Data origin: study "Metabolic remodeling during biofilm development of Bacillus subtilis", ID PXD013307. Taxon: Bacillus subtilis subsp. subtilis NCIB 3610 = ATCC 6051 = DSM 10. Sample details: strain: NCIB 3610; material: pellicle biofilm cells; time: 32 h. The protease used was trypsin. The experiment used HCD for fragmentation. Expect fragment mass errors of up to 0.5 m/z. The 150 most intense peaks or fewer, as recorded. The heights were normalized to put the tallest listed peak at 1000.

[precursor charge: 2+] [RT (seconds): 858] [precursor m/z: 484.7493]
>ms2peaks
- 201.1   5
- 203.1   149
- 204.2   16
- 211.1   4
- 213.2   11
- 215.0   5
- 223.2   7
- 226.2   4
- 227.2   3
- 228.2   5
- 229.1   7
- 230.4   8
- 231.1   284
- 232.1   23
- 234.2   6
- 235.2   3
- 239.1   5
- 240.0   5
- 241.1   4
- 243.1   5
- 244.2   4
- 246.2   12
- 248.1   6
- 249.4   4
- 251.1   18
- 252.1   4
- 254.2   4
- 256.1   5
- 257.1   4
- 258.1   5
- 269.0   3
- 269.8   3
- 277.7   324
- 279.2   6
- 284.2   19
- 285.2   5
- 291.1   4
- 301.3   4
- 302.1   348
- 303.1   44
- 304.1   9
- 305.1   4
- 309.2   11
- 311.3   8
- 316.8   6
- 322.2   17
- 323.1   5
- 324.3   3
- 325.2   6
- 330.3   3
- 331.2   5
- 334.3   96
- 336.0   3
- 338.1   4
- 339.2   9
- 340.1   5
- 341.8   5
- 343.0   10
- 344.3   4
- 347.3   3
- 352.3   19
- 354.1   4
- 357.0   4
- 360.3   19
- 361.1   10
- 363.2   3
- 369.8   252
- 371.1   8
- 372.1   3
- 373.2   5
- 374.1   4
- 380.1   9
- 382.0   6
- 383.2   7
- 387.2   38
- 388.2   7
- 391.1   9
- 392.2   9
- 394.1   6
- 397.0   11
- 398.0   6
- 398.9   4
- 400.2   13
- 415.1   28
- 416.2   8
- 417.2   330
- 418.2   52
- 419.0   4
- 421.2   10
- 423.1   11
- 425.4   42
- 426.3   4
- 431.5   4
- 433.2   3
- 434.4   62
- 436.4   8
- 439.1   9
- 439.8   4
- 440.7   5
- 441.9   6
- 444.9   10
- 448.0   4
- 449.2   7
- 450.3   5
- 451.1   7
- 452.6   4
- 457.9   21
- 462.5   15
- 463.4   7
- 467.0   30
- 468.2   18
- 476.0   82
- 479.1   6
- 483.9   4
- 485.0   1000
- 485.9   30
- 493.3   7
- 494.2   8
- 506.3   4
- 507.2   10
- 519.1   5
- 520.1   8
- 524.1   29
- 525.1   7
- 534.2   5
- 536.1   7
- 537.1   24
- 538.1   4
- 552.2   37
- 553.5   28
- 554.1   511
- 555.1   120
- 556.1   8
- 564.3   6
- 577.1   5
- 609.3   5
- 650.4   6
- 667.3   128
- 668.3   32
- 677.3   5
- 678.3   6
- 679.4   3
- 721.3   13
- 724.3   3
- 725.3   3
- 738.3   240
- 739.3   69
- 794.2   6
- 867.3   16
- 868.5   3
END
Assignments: 246.2 (y2 +AR), 360.3 (y3 +N), 417.2 (y4 +G), 554.1 (y5 +H), 277.7 (y5 2+), 667.3 (y6 +I), 334.3 (y6 2+), 738.3 (y7 +A), 369.8 (y7 2+), 867.3 (y8 +E), 434.4 (y8 2+), 231.1 (b2 +TE), 302.1 (b3 +A), 415.1 (b4 +I), 552.2 (b5 +H), 343.0 (y3-NH3), 400.2 (y4-NH3), 537.1 (y5-NH3), 721.3 (y7-NH3), 425.4 (y8-H2O 2+), 213.2 (b2-H2O), 284.2 (b3-H2O), 397.0 (b4-H2O), 203.1 (a2), 476.0 (parent-H2O 2+), 416.2 (b4 M+1), 418.2 (y4 M+1), 538.1 (y5-NH3 M+1), 555.1 (y5 M+1), 668.3 (y6 M+1), 739.3 (y7 M+1), 868.5 (y8 M+1)
Leading candidate: TEAIHGNAR, firm
Molecular formula: C39H65N15O14 | Monoisotopic mass: 967.4835 Da | Precursor mass error: +0.5 ppm | Intensity explained: 64% | Bonds covered: 7 of 8 | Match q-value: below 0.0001 | Protein: Aspartokinase 2 (lysC, P08495) | Neutral mass: 967.484 Da | Order not shown by the fragments: A8-R9